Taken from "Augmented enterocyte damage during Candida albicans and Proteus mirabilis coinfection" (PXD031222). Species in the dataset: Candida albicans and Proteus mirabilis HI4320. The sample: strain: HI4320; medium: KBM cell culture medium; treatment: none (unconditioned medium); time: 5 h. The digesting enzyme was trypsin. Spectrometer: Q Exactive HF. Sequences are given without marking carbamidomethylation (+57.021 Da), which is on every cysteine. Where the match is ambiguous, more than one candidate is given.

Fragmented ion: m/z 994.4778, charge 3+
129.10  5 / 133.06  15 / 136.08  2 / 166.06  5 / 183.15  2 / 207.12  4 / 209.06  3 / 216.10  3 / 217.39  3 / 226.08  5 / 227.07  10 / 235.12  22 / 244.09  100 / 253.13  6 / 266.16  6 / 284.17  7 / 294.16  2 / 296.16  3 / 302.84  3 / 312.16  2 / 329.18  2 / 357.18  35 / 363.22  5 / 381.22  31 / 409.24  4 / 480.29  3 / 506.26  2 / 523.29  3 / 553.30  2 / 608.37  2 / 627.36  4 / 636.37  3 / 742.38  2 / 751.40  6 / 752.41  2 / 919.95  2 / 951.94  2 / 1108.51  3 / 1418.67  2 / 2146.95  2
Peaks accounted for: y1-H2O = 129.10, internal PH-CO = 207.12, a2 = 216.10, b2-H2O = 226.08, b2-NH3 = 227.07, internal PH = 235.12, b2 = 244.09, y2-H2O = 266.16, y2 = 284.17, internal PPT = 296.16, a3 = 329.18, b3 = 357.18, y3-H2O = 363.22, y3 = 381.22, internal PPTI = 409.24, y4 = 480.29, internal PPTIN = 523.29, b5 = 553.30, y5 = 627.36, internal PPTINL = 636.37, b7 = 751.40, y11 = 1418.67
Candidate sequences:
1. DQIVPPTINLDNQDEHCHLDFVPHK (confidence 90%)
Elemental formula: C130H197N37O42S
Monoisotopic mass: 2980.4138 Da
Protein match: 3-oxoacyl-[acyl-carrier-protein] synthase 2 (fabF, B4ETD1)
Position in protein: 360-384
Protein's organism: Proteus mirabilis
Measured neutral mass: 2980.412 Da